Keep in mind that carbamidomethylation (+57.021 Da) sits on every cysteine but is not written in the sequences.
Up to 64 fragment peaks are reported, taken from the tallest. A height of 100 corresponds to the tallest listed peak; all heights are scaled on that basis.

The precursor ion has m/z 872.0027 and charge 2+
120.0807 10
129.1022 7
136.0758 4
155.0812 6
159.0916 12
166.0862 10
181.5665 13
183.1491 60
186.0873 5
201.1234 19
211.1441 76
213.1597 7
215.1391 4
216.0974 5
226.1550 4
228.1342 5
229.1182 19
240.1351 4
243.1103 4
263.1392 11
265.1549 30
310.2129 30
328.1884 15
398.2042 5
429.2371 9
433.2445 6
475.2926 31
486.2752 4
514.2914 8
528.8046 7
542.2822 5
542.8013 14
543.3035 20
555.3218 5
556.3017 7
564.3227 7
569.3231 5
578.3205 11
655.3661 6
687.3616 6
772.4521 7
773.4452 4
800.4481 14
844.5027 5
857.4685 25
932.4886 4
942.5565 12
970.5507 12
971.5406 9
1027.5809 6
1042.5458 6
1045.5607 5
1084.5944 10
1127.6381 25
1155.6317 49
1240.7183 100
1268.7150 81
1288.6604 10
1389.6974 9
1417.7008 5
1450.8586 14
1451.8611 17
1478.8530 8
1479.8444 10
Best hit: CRLISGIGIGGALPIVF (very strong)
Mods: only the fixed ones
Molecular formula: C80H135N21O20S
Calculated monoisotopic mass: 1741.9913 Da
Intensity explained: 60%
Backbone bonds with an ion: 11 of 16
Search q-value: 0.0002
Protein: Synaptic vesicle glycoprotein 2B (SV2B, Q7L1I2)
Residues: 204-220
Protein's organism: Homo sapiens
Observed mass: 1741.991 Da
Order not fixed by the main ion series: C1-I4, S5-G6, P14-I15
Assigned peaks: [(120.0807, "immonium F"), (166.0862, "y1"), (186.0873, "int(GGA)"), (228.1342, "int(GIG)"), (265.1549, "y2"), (310.2129, "int(PIV)"), (429.2371, "b8^2+"), (475.2926, "y4"), (514.2914, "b10^2+"), (542.8013, "b11^2+"), (543.3035, "b4"), (578.3205, "b12^2+"), (687.3616, "b6"), (772.4521, "a7"), (800.4481, "b7"), (857.4685, "b8"), (942.5565, "a9"), (970.5507, "b9"), (1027.5809, "b10"), (1084.5944, "b11"), (1127.6381, "a12"), (1155.6317, "b12"), (1240.7183, "a13"), (1268.7150, "b13"), (1450.8586, "a15"), (1451.8611, "a15 iso1"), (1478.8530, "b15"), (1479.8444, "b15 iso1")]

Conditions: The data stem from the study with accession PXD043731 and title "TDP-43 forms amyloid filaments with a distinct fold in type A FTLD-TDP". The sample was sourced from Homo sapiens. The protease used was chymotrypsin. Instrument: Orbitrap Eclipse, HCD.